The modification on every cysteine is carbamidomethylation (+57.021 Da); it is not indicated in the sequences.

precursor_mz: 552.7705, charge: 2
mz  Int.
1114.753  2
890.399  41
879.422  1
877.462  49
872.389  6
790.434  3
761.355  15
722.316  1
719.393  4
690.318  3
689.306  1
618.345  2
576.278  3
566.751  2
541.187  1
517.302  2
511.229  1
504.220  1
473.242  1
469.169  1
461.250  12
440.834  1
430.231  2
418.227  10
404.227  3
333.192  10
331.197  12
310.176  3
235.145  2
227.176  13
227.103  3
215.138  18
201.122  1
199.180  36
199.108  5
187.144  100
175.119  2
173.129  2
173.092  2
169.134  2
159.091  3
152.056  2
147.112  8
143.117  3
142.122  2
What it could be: {"TIEANDGAWK": "confident, 99%"}
Modified residues: none
Explained intensity: 56%
Backbone bonds with an ion: 8 of 9
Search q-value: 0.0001
Neutral mass: 1103.526 Da
Identified fragments: 147.112 (y1), 333.192 (y2), 404.227 (y3), 461.250 (y4), 576.278 (y5), 690.318 (y6), 761.355 (y7), 890.399 (y8), 215.138 (b2), 872.389 (y8-18), 187.144 (a2), 159.091 (imm(W))

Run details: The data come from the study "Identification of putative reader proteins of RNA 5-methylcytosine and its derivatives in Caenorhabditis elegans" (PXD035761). Sampled organism(s): Caenorhabditis elegans. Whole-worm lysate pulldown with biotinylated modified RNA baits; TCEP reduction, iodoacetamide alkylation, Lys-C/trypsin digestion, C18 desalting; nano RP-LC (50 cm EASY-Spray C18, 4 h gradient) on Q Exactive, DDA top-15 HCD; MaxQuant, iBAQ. Recorded for this sample: material: whole worm lysate, RNA bait pulldown; time: gravid adult; medium: NGM plates with E. coli HB101. Proteins were digested with trypsin. The peptides were measured on Q Exactive. These are deconvoluted peaks, so an ion of higher charge, the precursor included, can appear at its 1+ m/z.